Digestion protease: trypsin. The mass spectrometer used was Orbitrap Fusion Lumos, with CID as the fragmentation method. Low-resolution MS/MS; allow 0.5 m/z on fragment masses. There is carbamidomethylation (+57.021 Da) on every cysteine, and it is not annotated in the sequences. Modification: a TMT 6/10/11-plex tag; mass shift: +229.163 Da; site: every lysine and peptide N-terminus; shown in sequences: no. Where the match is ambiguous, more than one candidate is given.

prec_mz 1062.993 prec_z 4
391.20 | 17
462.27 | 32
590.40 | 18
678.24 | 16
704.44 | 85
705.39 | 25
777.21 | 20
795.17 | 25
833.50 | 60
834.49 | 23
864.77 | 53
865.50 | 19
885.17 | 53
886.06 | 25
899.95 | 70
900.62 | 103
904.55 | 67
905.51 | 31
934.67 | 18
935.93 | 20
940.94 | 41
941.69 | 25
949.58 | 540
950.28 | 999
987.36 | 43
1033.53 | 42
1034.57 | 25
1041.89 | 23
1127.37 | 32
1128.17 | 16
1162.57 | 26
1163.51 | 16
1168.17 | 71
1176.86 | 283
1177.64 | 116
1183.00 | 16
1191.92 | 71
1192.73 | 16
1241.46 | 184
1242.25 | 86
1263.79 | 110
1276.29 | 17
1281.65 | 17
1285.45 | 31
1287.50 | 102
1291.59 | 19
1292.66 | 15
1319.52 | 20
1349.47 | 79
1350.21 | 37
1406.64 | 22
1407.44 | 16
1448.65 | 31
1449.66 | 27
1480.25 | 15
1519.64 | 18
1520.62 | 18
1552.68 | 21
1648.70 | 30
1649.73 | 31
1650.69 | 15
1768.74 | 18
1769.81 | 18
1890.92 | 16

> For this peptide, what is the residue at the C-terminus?
Arginine, written R.

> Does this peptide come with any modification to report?
Yes. To report: oxidation on M25.

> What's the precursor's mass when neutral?
By the relation M = (m/z − 1.00728) × 4, M is 4247.943 Da.

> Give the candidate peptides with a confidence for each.
* AKQEPEVNGGSGDAVPSGNEVSENM[Oxidation]EEEAENQAESR [confident, 99%]

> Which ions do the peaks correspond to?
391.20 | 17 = unassigned
462.27 | 32 = y4
590.40 | 18 = y5
678.24 | 16 = unassigned
704.44 | 85 = y6
705.39 | 25 = y6 M+1
777.21 | 20 = unassigned
795.17 | 25 = unassigned
833.50 | 60 = y7
834.49 | 23 = y7 M+1
864.77 | 53 = b13 2+
865.50 | 19 = unassigned
885.17 | 53 = y15 2+
886.06 | 25 = unassigned
899.95 | 70 = unassigned
900.62 | 103 = unassigned
904.55 | 67 = y8
905.51 | 31 = y8 M+1
934.67 | 18 = unassigned
935.93 | 20 = unassigned
940.94 | 41 = unassigned
941.69 | 25 = unassigned
949.58 | 540 = b15 2+
950.28 | 999 = unassigned
987.36 | 43 = unassigned
1033.53 | 42 = y9
1034.57 | 25 = y9 M+1
1041.89 | 23 = b17 2+
1127.37 | 32 = b19 2+
1128.17 | 16 = unassigned
1162.57 | 26 = y10
1163.51 | 16 = y10 M+1
1168.17 | 71 = unassigned
1176.86 | 283 = y21 2+
1177.64 | 116 = unassigned
1183.00 | 16 = unassigned
1191.92 | 71 = b20 2+
1192.73 | 16 = unassigned
1241.46 | 184 = b21 2+
1242.25 | 86 = unassigned
1263.79 | 110 = unassigned
1276.29 | 17 = unassigned
1281.65 | 17 = unassigned
1285.45 | 31 = unassigned
1287.50 | 102 = unassigned
1291.59 | 19 = y11
1292.66 | 15 = y11 M+1
1319.52 | 20 = unassigned
1349.47 | 79 = b23 2+
1350.21 | 37 = unassigned
1406.64 | 22 = unassigned
1407.44 | 16 = unassigned
1448.65 | 31 = unassigned
1449.66 | 27 = unassigned
1480.25 | 15 = unassigned
1519.64 | 18 = unassigned
1520.62 | 18 = unassigned
1552.68 | 21 = y13
1648.70 | 30 = unassigned
1649.73 | 31 = unassigned
1650.69 | 15 = unassigned
1768.74 | 18 = y15
1769.81 | 18 = y15 M+1
1890.92 | 16 = unassigned

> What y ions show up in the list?
y4, y5, y6, y7, y8, y9, y10, y11, y13, y15 and y21.